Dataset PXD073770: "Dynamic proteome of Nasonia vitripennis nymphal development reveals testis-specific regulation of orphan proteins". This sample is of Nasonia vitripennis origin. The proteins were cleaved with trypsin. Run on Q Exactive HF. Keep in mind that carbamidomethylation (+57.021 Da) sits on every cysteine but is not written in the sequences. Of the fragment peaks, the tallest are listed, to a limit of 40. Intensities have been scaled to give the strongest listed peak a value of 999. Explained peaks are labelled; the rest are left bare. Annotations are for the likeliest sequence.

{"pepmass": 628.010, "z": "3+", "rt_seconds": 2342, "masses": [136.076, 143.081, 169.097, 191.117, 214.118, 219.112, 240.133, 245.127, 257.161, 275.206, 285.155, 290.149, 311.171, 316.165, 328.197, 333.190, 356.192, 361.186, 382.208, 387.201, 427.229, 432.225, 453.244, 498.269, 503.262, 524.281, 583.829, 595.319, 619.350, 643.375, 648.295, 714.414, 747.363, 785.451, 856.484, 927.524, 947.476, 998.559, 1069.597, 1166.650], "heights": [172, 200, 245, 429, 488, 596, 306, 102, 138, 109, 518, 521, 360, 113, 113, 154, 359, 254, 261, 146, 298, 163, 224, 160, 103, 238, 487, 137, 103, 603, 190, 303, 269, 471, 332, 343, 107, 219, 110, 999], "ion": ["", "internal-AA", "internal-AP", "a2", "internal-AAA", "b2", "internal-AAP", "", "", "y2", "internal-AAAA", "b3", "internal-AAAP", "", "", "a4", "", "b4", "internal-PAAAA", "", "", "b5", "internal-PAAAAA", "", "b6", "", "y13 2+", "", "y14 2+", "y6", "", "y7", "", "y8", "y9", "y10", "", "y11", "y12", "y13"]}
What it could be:
#1 FAAAAAAAAPAAAAAAPAAEKK (high)
Mods: none
Calculated mass: 1881.0108 Da
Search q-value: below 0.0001
Protein match: 60S acidic ribosomal protein P0 (100114285, A0A7M7QVV3)
Residues: 275-296
Organism: Nasonia vitripennis